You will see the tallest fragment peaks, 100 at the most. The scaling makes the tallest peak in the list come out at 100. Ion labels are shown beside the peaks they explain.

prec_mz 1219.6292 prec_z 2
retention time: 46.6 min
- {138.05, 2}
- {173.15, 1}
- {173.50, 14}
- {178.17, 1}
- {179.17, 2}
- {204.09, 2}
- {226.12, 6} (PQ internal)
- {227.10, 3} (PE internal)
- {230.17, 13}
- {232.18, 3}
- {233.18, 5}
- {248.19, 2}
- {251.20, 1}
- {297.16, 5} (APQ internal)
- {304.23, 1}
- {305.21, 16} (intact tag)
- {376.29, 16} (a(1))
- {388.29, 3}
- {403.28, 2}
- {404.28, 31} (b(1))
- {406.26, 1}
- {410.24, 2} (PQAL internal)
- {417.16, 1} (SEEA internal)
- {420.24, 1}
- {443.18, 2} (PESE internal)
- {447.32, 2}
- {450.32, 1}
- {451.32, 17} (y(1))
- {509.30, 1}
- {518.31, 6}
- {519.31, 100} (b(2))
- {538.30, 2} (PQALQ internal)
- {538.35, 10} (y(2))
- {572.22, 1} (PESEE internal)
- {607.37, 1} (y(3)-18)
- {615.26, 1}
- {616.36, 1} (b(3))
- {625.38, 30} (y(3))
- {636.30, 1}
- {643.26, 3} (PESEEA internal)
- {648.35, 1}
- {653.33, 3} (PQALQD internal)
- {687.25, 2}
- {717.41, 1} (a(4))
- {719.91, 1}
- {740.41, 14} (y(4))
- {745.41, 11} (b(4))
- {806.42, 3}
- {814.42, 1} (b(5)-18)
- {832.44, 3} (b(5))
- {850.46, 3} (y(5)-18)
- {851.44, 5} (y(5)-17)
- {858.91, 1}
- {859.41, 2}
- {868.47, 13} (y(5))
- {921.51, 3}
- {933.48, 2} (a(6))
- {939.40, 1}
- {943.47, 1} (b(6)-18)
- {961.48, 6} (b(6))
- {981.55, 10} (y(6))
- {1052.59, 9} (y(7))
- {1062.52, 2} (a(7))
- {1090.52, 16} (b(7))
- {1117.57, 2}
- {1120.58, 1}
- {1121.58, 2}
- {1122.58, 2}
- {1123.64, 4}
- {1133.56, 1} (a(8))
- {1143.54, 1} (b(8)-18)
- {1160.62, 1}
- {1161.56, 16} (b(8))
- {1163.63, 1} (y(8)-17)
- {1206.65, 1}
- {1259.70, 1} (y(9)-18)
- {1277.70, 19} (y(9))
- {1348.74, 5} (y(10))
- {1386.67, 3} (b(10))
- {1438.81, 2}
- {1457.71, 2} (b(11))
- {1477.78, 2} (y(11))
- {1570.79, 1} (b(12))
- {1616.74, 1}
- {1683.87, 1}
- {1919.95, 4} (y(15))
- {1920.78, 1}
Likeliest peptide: (tmtpro)-VDPESEEAPQALQDSSK(tmtpro) (confidence 0.99)
Formula: C91[13C]14H170N22[15N]4O39; Calculated mass: 2437.2470 Da; Matched intensity: 80%; Bond coverage: 15 of 16; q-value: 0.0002; Taxon: Rattus norvegicus; Precursor neutral mass: 2437.244 Da; Residues whose order the peaks leave open: P9-Q10

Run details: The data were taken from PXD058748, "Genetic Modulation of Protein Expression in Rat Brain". The sample was taken from Rattus norvegicus. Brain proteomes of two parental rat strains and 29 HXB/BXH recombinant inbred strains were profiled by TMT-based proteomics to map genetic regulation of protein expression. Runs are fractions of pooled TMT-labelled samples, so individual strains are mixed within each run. The sample: material: whole brain. The proteins underwent trypsin digestion. Measured on Orbitrap Fusion (HCD).